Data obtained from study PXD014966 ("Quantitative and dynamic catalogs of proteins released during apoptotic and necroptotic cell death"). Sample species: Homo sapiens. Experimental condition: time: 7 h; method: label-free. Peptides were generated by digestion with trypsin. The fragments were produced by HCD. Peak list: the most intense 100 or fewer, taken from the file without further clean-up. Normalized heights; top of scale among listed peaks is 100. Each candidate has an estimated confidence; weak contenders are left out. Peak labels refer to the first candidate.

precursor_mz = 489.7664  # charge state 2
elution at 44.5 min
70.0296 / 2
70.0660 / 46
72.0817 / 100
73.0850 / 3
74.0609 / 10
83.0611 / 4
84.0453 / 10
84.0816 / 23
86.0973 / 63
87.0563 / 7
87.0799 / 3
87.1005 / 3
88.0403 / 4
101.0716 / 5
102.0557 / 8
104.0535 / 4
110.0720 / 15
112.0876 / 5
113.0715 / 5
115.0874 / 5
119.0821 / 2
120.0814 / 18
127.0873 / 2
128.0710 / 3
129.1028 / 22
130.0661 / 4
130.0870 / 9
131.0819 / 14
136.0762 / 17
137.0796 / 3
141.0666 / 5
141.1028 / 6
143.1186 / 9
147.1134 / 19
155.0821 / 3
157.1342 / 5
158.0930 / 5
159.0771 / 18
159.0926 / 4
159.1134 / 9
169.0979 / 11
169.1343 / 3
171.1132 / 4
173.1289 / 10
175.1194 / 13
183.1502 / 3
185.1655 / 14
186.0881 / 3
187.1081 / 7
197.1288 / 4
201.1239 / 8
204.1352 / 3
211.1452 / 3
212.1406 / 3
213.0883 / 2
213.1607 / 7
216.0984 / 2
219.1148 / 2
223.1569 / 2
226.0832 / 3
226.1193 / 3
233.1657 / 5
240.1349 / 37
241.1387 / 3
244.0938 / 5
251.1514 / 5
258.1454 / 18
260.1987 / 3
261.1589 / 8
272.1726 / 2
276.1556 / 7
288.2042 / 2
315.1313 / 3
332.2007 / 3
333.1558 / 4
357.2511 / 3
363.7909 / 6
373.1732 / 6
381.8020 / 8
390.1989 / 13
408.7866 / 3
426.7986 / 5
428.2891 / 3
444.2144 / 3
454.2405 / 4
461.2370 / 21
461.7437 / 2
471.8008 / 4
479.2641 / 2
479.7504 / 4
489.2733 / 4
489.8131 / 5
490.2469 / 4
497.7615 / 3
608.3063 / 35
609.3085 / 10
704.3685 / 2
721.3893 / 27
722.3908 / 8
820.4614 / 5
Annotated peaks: 147.1134 y1 +K | 276.1556 y2 +E | 390.1989 y3 +N | 461.2370 y4 +A | 608.3063 y5 +F | 721.3893 y6 +L | 820.4614 y7 +V | 159.0771 b2 +AS | 258.1454 b3 +V | 129.1028 y1-H2O | 130.0870 y1-NH3 | 373.1732 y3-NH3 | 444.2144 y4-NH3 | 704.3685 y6-NH3 | 141.0666 b2-H2O | 240.1349 b3-H2O | 131.0819 a2 | 158.0930 internal-AN-CO | 159.1134 internal-SV-CO | 169.0979 internal-SV-H2O | 185.1655 internal-VL-CO | 186.0881 internal-AN | 187.1081 internal-SV | 213.1607 internal-VL | 216.0984 internal-NE-CO | 219.1148 internal-FA | 226.0832 internal-NE-H2O | 233.1657 internal-LF-CO | 244.0938 internal-NE | 261.1589 internal-LF | 315.1313 internal-ANE | 332.2007 internal-LFA | 333.1558 internal-FAN | 72.0817 immonium V | 84.0453 immonium E-H2O | 84.0816 immonium K-NH3 | 86.0973 immonium L/I | 87.0563 immonium N | 102.0557 immonium E | 120.0814 immonium F | 73.0850 immonium V isotope | 87.1005 immonium L/I isotope | 241.1387 b3-H2O isotope | 609.3085 y5 isotope | 722.3908 y6 isotope
Candidates:
1. ASVLFANEK, 99%
Modified residues: none; Theoretical neutral mass: 977.5182 Da; Mass error: +0.1 ppm; Matched intensity: 67%; Precursor neutral mass: 977.518 Da